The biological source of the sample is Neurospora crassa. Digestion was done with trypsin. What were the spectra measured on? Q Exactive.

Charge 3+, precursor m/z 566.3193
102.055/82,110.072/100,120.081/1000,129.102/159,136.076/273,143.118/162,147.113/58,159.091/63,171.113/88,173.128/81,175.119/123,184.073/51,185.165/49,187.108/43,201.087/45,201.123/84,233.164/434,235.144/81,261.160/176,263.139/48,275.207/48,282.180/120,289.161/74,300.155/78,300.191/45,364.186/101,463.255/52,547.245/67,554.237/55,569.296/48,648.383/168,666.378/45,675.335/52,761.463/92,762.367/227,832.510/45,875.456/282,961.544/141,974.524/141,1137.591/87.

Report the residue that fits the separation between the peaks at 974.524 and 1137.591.
Subtraction gives 163.067, which matches the residue mass of tyrosine (Y) (163.063).

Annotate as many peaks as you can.
* 175.119 = y1
* 289.161 = y3
* 547.245 = y5
* 675.335 = y6
* 762.367 = y7
* 875.456 = y8
* 974.524 = y9
* 1137.591 = y10
* 569.296 = y10 2+
* 261.160 = b2
* 233.164 = a2
* 173.128 = int(SL-CO)
* 187.108 = int(VS)
* 201.123 = int(SL)
* 235.144 = int(YV-CO)
* 263.139 = int(YV)
* 282.180 = int(LVS-H2O)
* 300.191 = int(LVS)
* 364.186 = int(SLY)
* 463.255 = int(VSLY)
* 102.055 = imm(E)
* 120.081 = imm(F)
* 136.076 = imm(Y)

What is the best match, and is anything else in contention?
FLVSLYVLSKEEGGR
ID confidence: 90%

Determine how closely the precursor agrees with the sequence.
Calculated m/z: 566.3138; error: +9.7 ppm.

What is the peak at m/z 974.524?
You are looking at y9 at m/z 974.524, which corresponds to the last 9 residues (VLSKEEGGR), charge 1+.

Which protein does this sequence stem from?
Elongation factor Tu (NCU03737, Q1K7X3), residues 343 to 357.

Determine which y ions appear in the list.
y1, y3, y5, y6, y7, y8, y9 and y10.